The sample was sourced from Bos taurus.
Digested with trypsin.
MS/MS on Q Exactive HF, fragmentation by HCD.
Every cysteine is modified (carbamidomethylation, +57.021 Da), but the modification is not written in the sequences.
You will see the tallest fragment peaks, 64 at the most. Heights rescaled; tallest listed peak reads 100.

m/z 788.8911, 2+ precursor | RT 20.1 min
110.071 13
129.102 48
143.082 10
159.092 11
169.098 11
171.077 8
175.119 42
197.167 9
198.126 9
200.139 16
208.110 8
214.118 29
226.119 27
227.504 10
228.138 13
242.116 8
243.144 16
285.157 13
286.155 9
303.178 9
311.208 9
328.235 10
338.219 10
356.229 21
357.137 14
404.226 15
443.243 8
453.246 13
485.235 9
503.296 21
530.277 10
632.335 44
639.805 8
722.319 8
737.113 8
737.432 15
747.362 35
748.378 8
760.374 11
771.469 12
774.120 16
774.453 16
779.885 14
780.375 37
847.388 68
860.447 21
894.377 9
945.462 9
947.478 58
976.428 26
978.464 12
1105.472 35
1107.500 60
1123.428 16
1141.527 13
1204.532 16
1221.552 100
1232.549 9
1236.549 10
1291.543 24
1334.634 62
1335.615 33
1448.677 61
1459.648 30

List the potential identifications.
KNINCSIDESLQR
Confidence: 0.99

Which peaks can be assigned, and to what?
1221.55 (y10), 1334.63 (y11), 1448.68 (y12), 1107.50 (y9), 947.48 (y8), 632.34 (y5), 175.12 (y1), 780.38 (precursor-NH3^2+), 747.36 (y6), 226.12 (b2-NH3), 503.30 (y4), 356.23 (b3), 860.45 (y7), 243.14 (b2), 1204.53 (y10-NH3), 779.89 (precursor-H2O^2+), 453.25 (b4-NH3), 338.22 (b3-H2O), 328.24 (a3), 303.18 (y2)